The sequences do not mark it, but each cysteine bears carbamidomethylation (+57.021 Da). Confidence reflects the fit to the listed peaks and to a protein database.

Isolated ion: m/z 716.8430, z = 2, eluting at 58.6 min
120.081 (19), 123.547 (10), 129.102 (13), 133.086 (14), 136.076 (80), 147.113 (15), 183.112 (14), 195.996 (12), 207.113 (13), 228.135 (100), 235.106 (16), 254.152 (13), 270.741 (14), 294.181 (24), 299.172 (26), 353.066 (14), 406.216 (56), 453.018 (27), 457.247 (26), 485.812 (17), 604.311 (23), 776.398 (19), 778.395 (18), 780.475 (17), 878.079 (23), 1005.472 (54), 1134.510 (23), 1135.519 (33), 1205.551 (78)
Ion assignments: {"120.081": "immonium F", "129.102": "y1-H2O", "136.076": "immonium Y", "147.113": "y1", "228.135": "b2", "294.181": "y2", "299.172": "b3", "457.247": "y3", "604.311": "y4", "776.398": "y6", "1005.472": "y8", "1134.510": "y9", "1135.519": "y9 iso1", "1205.551": "y10"}
Peptide: LNAENN[Deamidated]ATFYFK
Confidence in the match: favoured, 70%
Alternative assignments: LNAEN[Deamidated]NATFYFK (outside chance, 30%)
The peaks do not settle the modification site.
From protein: Kininogen-1 (KNG1, P01042)
Protein's organism: Homo sapiens
Measured neutral mass: 1431.671 Da

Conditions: The sample was taken from Homo sapiens. Digested with trypsin. The experiment used HCD for fragmentation.